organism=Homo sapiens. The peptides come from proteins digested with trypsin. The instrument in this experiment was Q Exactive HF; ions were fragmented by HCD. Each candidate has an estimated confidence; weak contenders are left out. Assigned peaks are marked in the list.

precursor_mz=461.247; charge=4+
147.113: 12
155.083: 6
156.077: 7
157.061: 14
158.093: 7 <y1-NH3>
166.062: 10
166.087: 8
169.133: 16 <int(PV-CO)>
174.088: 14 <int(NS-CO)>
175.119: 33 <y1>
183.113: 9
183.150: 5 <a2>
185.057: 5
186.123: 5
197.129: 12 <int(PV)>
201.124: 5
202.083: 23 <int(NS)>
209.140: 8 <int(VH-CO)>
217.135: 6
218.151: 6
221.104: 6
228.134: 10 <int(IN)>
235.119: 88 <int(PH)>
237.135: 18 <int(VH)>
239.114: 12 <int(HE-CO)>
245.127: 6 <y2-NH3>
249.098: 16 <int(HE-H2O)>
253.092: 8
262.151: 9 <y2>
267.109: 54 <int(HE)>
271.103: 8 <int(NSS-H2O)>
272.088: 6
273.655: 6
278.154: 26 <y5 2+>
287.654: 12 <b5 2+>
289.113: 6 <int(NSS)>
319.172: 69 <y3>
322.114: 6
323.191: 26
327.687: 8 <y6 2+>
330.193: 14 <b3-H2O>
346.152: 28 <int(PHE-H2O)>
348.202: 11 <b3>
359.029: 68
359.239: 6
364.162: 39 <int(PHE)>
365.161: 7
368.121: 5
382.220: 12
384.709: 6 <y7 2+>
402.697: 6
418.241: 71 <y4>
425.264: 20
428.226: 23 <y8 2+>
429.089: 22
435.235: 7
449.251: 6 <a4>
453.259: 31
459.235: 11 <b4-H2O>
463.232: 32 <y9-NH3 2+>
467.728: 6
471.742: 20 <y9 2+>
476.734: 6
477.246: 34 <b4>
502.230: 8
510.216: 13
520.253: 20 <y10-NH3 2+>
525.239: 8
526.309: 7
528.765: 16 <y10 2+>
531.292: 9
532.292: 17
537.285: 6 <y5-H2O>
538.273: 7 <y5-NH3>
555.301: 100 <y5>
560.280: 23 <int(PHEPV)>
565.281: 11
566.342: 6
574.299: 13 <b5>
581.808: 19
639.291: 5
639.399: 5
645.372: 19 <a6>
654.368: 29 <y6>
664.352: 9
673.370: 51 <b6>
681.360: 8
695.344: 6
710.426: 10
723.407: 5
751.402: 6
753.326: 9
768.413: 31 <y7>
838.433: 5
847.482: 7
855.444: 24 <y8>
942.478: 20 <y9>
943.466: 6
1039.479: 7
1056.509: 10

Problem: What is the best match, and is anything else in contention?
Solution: {"IPHEPVINSSNVHVGSR": 0.99}

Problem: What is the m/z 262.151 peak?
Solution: Peak m/z 262.151 -> y2: the last 2 residues (SR), charge 1+.

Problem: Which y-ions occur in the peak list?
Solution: y1, y2, y3, y4, y5, y6, y7, y8, y9 and y10.